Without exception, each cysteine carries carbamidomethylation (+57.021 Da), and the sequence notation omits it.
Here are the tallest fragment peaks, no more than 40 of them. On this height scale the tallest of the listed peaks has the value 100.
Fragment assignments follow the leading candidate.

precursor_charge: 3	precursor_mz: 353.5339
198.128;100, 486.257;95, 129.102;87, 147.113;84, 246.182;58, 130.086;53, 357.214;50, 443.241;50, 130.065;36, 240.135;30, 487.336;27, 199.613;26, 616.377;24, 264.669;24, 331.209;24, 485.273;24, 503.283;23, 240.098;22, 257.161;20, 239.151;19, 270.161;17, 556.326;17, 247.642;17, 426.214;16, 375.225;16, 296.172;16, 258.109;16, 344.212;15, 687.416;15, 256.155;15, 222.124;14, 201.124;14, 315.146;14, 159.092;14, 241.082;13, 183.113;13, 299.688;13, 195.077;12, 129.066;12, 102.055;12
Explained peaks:
| m/z | ion |
|---|---|
| 147.113 | y1+ |
| 487.336 | y4+ |
| 616.377 | y5+ |
| 687.416 | y6+ |
| 344.212 | y6++ |
| 129.102 | y1-H2O+ |
| 130.086 | y1-NH3+ |
| 299.688 | y5-H2O++ |
| 241.082 | b2-H2O+ |
| 102.055 | a1+ |
Likeliest peptide: EELAEALRK - 0.99
Modifications: none; Monoisotopic mass: 1057.5768 Da; Mass error: +2.9 ppm; Explained intensity: 29%; Cleavages seen: 4 of 8; Residues the ladder does not order: E1-L3, A6-R8
Likely co-fragmented peptide: KQWLQEVK (3+), giving y2+ 246.182, b2+ 257.161, y3+ 375.225, b3+ 443.241, y4+ 503.283, b4+ 556.326

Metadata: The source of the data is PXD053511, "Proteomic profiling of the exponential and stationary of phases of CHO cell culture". The sample comes from Cricetulus griseus. Sample details: strain: CHO-K1GS (non-antibody producing); material: cell pellet; medium: CD FortiCHO with 4 mM L-glutamine; treatment: cycloheximide before harvest; dose: 100 µg/ml for 5 min; time: 96 h (exponential phase). The digesting enzyme was trypsin. Note that the data were acquired on Orbitrap Eclipse with HCD fragmentation.